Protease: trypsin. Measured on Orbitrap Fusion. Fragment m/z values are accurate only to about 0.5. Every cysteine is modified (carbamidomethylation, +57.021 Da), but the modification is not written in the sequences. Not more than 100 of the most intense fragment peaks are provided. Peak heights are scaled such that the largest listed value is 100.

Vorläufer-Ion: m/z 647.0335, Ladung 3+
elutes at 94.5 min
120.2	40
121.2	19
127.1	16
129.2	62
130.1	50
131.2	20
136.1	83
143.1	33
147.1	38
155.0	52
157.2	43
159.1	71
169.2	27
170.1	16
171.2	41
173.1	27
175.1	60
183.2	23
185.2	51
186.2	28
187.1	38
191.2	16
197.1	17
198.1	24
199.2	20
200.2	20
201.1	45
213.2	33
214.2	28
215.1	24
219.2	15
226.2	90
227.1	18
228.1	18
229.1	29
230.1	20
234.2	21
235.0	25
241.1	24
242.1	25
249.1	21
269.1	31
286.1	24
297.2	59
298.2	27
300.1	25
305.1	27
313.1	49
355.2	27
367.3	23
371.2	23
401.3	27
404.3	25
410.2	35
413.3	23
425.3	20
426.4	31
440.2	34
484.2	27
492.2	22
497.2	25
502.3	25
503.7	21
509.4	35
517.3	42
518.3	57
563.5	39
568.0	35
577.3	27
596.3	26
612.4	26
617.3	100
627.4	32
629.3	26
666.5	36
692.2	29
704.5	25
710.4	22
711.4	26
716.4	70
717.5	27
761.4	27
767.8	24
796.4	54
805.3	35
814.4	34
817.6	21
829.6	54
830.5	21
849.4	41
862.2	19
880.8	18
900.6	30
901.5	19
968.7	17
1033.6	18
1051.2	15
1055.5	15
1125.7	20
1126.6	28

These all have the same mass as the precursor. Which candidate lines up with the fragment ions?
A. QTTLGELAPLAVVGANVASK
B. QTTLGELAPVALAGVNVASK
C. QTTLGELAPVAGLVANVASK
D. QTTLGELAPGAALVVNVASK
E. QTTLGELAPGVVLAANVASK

Answer: D, QTTLGELAPGAALVVNVASK. Series b and y, matched ions: 10 for A, 11 for B, 11 for C, 15 for D and 11 for E.

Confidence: confident
Peak assignments: {"y6": 617.3, "y7": 716.4, "y5": 518.3, "y8": 829.6, "b3-H2O": 313.1, "y12 2+": 563.5, "y1": 147.1, "y17 2+": 805.3, "b8": 814.4, "y9": 900.6, "y7 isotope": 717.5, "y3": 305.1, "b5-NH3": 484.2, "b13 2+ or b6-H2O": 612.4, "y4": 404.3, "y8 isotope": 830.5, "y2": 234.2, "y12": 1125.7, "y9 isotope": 901.5}